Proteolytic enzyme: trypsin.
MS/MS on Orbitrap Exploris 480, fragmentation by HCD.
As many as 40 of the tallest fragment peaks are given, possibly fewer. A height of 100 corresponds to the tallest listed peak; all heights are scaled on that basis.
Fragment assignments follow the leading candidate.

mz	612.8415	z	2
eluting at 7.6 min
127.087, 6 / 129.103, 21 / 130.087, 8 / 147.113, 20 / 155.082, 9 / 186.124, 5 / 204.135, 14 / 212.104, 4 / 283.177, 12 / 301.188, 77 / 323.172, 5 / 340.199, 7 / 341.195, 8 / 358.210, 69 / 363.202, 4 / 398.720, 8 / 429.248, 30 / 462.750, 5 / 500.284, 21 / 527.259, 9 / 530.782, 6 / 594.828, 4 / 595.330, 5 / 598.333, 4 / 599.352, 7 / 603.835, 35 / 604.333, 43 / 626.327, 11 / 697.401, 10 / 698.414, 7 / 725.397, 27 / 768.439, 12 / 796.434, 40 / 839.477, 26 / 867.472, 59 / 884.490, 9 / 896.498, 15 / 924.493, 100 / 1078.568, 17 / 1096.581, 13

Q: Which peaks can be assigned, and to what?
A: int(GP-CO) = 127.087; y1-H2O+ = 129.103; y1-NH3+ = 130.087; y1+ = 147.113; int(GP) = 155.082; y2-H2O+ = 186.124; y2+ = 204.135; int(GPG) = 212.104; y3-H2O+ = 283.177; y3+ = 301.188; y4-H2O+ = 340.199; b3+ = 341.195; y4+ = 358.210; b7++ = 363.202; b8++ = 398.720; y5+ = 429.248; b10++ = 462.750; y6+ = 500.284; b5+ = 527.259; b12-H2O++ = 530.782; a6+ = 598.333; y7+ = 599.352; parent-H2O++ = 603.835; parent-NH3++ = 604.333; b6+ = 626.327; a7+ = 697.401; b7+ = 725.397; a8+ = 768.439; b8+ = 796.434; a9+ = 839.477; b9+ = 867.472; y10+ = 884.490; a10+ = 896.498; b10+ = 924.493; b12+ = 1078.568

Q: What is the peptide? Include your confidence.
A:
1. PSRGEVVAAGPGK - near certain

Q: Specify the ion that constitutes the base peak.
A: m/z 924.493 represents b10+, namely the first 10 residues (PSRGEVVAAG), charge 1+.

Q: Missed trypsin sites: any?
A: 1, located after R3.

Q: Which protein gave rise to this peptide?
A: Co-chaperonin GroES (groES, Q72AL5, Nitratidesulfovibrio vulgaris), residues 35 to 47.